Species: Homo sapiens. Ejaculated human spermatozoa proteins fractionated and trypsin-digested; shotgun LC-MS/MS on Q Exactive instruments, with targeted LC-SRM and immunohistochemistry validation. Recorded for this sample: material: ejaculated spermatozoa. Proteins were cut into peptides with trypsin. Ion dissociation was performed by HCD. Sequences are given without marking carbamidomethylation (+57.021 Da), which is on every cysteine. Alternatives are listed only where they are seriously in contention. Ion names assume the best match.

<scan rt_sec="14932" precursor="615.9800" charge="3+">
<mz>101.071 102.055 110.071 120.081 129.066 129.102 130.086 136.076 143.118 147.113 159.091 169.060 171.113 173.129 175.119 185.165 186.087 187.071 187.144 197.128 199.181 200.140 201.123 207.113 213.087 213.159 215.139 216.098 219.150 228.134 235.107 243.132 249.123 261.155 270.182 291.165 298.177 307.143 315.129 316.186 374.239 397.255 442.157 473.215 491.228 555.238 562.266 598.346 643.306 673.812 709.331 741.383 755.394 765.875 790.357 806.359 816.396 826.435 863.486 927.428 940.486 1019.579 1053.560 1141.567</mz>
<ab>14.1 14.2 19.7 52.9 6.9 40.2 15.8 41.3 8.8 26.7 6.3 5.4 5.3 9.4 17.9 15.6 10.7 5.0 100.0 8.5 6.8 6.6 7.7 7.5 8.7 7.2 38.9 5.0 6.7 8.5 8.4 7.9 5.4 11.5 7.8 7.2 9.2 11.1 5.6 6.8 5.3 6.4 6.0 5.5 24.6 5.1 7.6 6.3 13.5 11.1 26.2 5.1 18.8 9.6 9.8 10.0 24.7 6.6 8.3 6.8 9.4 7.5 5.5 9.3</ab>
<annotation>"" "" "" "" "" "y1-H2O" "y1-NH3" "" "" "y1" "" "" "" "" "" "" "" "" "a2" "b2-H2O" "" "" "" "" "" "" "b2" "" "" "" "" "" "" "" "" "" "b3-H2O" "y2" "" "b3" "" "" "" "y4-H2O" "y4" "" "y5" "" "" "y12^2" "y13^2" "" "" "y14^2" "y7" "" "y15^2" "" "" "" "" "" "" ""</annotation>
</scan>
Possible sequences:
#1 TLTLAN[Deamidated]GDRIPMAPSCK	0.99
Mods: deamidation on N6 | Molecular formula: C77H132N22O26S2 | Matched intensity: 44% | Protein: Dynein axonemal heavy chain 8 (DNAH8, Q96JB1) | Residues: 2224-2240 | Measured neutral mass: 1844.918 Da